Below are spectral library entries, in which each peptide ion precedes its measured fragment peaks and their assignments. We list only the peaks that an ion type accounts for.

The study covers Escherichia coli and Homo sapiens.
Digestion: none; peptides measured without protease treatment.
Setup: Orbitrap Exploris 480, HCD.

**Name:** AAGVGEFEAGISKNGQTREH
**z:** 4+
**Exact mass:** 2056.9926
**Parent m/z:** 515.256
ProductMz | rel. int. | assignment
110.071 | 0.13 | Imm-H
115.087 | 0.44 | a2
120.081 | 0.50 | Imm-F
129.102 | 1.00 | int. GV-CO
143.082 | 0.31 | b2
143.118 | 0.15 | int. GI-CO
156.077 | 0.12 | y1
157.097 | 0.18 | int. GV
159.077 | 0.15 | int. GE-CO
171.113 | 0.19 | int. GI
187.071 | 0.24 | int. GE
200.103 | 0.26 | b3
216.135 | 0.11 | int. SK
249.124 | 0.11 | int. EF-CO
277.118 | 0.16 | int. EF
334.139 | 0.10 | int. GEF
528.761 | 0.25 | y9 2+
613.815 | 0.41 | y11 2+
649.333 | 0.66 | y12 2+
704.850 | 0.13 | y13-H2O 2+
705.348 | 0.13 | y13-NH3 2+
713.856 | 0.35 | y13 2+
727.348 | 0.17 | y6
787.390 | 0.41 | y14 2+
841.390 | 0.24 | y7
880.422 | 0.43 | y16 2+
1056.518 | 0.18 | y9
Confidence: confident, 99%